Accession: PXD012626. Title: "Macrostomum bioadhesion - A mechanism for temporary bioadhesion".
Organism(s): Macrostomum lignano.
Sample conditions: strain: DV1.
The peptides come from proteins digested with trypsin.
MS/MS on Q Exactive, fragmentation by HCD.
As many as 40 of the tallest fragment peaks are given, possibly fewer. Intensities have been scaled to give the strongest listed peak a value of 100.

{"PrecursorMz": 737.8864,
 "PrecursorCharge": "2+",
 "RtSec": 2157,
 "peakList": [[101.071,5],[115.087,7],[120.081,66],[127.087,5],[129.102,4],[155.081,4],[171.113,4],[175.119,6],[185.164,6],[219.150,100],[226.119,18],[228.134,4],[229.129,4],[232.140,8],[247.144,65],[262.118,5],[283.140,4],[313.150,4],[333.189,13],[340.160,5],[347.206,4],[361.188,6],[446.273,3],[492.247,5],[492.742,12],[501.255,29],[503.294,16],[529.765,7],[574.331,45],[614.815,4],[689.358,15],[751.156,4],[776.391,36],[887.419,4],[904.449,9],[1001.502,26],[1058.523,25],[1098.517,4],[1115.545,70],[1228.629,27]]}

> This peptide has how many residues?
A total of 15 residues.

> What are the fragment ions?
175.119 (y1); 232.140 (y2); 333.189 (y3); 446.273 (y4); 503.294 (y5); 574.331 (y6); 689.358 (y7); 776.391 (y8); 904.449 (y9); 1001.502 (y10); 501.255 (y10(2+)); 1058.523 (y11); 529.765 (y11(2+)); 1115.545 (y12); 1228.629 (y13); 614.815 (y13(2+)); 247.144 (b2); 887.419 (y9-NH3); 492.247 (y10-H2O(2+)); 492.742 (y10-NH3(2+)); 1098.517 (y12-NH3); 219.150 (a2); 127.087 (int. GP-CO); 155.081 (int. GP); 171.113 (int. IG); 226.119 (int. PQ); 228.134 (int. IGG); 283.140 (int. GPQ); 313.150 (int. PQS); 340.160 (int. GGPQ); 101.071 (imm Q); 120.081 (imm F)

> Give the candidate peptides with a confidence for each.
1. FVIGGPQSDAGLTGR | very high, 99%